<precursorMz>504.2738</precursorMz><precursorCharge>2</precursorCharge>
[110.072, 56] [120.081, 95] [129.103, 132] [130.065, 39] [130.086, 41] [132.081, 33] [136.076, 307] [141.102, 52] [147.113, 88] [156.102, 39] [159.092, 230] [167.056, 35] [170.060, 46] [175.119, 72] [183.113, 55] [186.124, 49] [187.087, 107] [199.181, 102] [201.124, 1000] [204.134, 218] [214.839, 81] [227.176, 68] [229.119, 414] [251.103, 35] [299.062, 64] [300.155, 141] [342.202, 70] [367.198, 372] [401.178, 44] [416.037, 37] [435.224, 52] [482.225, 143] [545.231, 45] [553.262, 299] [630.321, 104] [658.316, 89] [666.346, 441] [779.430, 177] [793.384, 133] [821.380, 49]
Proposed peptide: DLILADYGK
Estimated confidence: secure, 99%
PTMs: none
Monoisotopic mass: 1006.5335 Da
Precursor error: -0.5 ppm
Intensity explained: 72%
Backbone bonds with an ion: 7 of 8
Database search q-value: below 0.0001
Ions assigned: 147.113 y1, 204.134 y2, 367.198 y3, 482.225 y4, 553.262 y5, 666.346 y6, 779.430 y7, 229.119 b2, 342.202 b3, 129.103 y1-H2O, 130.086 y1-NH3, 186.124 y2-H2O, 201.124 a2, 199.181 internal-LI-CO, 227.176 internal-LI, 300.155 internal-LAD, 136.076 immonium Y

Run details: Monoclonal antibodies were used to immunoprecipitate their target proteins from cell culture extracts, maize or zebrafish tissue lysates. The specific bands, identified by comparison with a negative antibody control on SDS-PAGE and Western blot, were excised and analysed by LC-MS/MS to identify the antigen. The sample: material: SDS-PAGE gel band of immunoprecipitate; treatment: immunoprecipitation with monoclonal antibody; extract: antibody pull-down, in-gel digest. Protease used: trypsin. How were the ions fragmented? By HCD.